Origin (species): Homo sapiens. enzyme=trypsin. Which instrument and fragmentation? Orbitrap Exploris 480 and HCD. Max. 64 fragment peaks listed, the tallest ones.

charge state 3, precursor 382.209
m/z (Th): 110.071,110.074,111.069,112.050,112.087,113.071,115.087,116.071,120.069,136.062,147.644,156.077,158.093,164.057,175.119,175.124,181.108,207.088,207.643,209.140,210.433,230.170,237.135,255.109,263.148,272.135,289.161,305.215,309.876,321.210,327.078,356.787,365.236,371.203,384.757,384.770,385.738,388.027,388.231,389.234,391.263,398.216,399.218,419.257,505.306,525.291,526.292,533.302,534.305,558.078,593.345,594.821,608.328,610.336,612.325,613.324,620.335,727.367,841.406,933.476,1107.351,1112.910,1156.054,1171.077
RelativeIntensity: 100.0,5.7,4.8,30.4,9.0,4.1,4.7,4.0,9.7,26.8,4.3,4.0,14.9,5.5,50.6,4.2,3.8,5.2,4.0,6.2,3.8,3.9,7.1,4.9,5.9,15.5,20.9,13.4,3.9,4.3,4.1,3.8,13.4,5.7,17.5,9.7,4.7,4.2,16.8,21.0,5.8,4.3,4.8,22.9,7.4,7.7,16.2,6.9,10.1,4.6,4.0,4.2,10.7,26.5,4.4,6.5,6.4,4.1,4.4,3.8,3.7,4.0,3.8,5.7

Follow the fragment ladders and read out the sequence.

The 3+ precursor ion, m/z 382.209, has neutral mass 1143.605 Da.

The y series goes from the C-terminus, and its starting value is water plus a proton (19.018):
y1 175.119: +156.101 = R
y2 289.161: +114.042 = N
y3 388.231: +99.070 = V
y4 525.291: +137.060 = H
y5 612.325: +87.034 = S
What is left from the last y ion to MH+: 532.29 = perhaps M + P, or N + N, after taking off the terminal +304.21 (order unknown)

Stepping through the b ions from the N-terminus, beginning from a proton (1.007):
b1 419.257: +418.250 = N with the terminal +304.21
b2 533.302: +114.045 = N
b3 620.335: +87.033 = S

Peptide match (+304.21)-NNSHVNR; calc. mass 1143.607 Da.

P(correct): 99%
What each peak is:
- imm H, 110.071
- y1, 175.119
- b1, 419.257
- y2, 289.161
- y3, 388.231
- y2-NH3, 272.135
- y1-NH3, 158.093
- whole tag, 305.215
- imm R-NH3, 112.087
- y4, 525.291
- a2, 505.306
- internal HV, 237.135
- b2, 533.302
- b3, 620.335
- internal HV-CO, 209.140
- y4(2+), 263.148
- a1, 391.263
- y3-NH3, 371.203
- y5, 612.325